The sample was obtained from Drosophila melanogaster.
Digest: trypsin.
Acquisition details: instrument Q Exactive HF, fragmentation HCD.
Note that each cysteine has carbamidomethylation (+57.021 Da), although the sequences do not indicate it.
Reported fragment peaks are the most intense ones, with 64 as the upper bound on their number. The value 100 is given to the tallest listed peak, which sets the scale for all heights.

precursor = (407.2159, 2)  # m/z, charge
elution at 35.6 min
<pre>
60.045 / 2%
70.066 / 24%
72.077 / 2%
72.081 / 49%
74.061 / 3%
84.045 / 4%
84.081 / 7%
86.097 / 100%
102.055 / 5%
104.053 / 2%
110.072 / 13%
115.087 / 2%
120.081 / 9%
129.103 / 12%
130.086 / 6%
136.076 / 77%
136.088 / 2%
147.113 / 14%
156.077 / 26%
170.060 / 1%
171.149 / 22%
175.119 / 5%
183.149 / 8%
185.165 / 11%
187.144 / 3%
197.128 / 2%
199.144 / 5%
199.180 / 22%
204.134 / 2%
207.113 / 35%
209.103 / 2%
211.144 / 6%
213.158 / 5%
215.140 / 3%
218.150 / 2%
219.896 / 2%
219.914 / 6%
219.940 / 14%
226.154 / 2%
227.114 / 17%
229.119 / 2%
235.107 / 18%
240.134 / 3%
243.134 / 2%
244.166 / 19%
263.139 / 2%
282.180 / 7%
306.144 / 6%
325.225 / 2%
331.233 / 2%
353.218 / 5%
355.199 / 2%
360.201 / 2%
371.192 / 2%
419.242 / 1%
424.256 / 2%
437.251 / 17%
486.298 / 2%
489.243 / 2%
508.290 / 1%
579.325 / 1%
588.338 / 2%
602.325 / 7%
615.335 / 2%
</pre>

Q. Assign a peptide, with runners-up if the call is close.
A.
1. YAAAPLAH - 0.95

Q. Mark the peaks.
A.
| m/z | ion |
|---|---|
| 156.077 | y1 |
| 227.114 | y2 |
| 437.251 | y4 |
| 508.290 | y5 |
| 579.325 | y6 |
| 235.107 | b2 |
| 306.144 | b3 |
| 209.103 | y2-H2O |
| 419.242 | y4-H2O |
| 207.113 | a2 |
| 183.149 | int(PL-CO) |
| 211.144 | int(PL) |
| 240.134 | int(AAP) |
| 282.180 | int(APL) |
| 353.218 | int(AAPL) |
| 70.066 | imm. P |
| 86.097 | imm. L/I |
| 110.072 | imm. H |
| 136.076 | imm. Y |

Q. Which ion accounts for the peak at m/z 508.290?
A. It is y5 at m/z 508.290: the last 5 residues (APLAH), charge 1+.